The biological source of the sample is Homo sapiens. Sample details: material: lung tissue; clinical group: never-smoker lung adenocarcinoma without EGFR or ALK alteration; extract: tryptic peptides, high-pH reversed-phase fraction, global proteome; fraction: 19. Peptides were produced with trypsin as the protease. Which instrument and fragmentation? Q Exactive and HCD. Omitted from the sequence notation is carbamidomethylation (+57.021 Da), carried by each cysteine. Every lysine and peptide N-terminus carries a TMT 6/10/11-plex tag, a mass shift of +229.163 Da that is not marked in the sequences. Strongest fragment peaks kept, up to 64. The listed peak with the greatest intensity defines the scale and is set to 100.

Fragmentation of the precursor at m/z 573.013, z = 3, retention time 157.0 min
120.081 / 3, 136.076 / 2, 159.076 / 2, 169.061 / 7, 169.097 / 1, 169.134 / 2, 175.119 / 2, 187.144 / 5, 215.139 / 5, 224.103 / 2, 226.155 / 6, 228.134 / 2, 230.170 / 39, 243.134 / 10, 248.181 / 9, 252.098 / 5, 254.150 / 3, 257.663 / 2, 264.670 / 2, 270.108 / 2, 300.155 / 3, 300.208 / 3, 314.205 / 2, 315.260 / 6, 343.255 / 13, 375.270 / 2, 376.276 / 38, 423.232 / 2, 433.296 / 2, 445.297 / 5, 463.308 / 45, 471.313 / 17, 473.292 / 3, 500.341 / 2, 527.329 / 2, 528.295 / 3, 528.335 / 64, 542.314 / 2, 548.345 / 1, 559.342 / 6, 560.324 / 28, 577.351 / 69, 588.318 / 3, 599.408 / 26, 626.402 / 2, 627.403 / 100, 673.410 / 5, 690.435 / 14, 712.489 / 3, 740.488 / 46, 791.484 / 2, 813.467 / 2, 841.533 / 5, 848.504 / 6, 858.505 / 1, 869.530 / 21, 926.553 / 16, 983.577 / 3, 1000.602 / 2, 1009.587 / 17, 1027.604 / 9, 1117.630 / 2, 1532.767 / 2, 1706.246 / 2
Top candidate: LQGVLEGTLNSK
P(correct): 99%
Modifications: only the fixed ones
Protein's organism: Homo sapiens
Peak assignments: [(627.403, "b4"), (577.351, "y3"), (528.335, "b3"), (740.488, "b5"), (463.308, "y2"), (230.170, "intact tag"), (376.276, "y1"), (560.324, "y3-NH3"), (599.408, "a4"), (869.530, "b6"), (471.313, "b2"), (1009.587, "b8-H2O"), (926.553, "b7"), (690.435, "y4"), (343.255, "b1"), (243.134, "LE internal"), (1027.604, "b8"), (848.504, "y6"), (315.260, "a1"), (559.342, "y3-H2O"), (673.410, "y4-NH3"), (215.139, "TL internal"), (445.297, "y2-H2O"), (841.533, "a6"), (187.144, "TL-CO internal"), (300.155, "LEG internal"), (712.489, "a5"), (159.076, "GT internal"), (791.484, "y5"), (500.341, "a3"), (228.134, "LN internal")]